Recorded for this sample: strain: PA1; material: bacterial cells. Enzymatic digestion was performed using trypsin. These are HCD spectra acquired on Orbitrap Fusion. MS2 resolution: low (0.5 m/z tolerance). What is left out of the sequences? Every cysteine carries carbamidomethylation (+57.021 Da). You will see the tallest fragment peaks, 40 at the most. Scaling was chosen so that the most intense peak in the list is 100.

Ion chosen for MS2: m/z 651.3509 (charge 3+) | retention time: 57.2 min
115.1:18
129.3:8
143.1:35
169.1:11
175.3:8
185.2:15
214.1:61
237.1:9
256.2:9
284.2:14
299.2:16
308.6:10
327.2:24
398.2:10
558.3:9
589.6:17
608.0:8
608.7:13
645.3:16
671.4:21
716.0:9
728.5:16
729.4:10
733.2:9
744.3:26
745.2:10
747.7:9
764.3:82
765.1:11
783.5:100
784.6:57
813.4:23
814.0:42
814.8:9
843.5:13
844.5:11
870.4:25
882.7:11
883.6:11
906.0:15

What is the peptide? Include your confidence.
  AAALVADYGTHVPGVQINR, probability 99%

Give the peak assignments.
* 115.1 = a(2)
* 143.1 = b(2)
* 175.3 = y(1)
* 214.1 = b(3)
* 299.2 = a(4)
* 327.2 = b(4)
* 589.6 = y(11)(2+)
* 645.3 = prec-18(3+)
* 728.5 = y(13)(2+)
* 764.3 = y(14)(2+)
* 783.5 = y(7)
* 784.6 = y(7) iso1
* 813.4 = y(15)(2+)
* 870.4 = y(16)(2+)

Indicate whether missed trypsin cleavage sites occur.
It has none.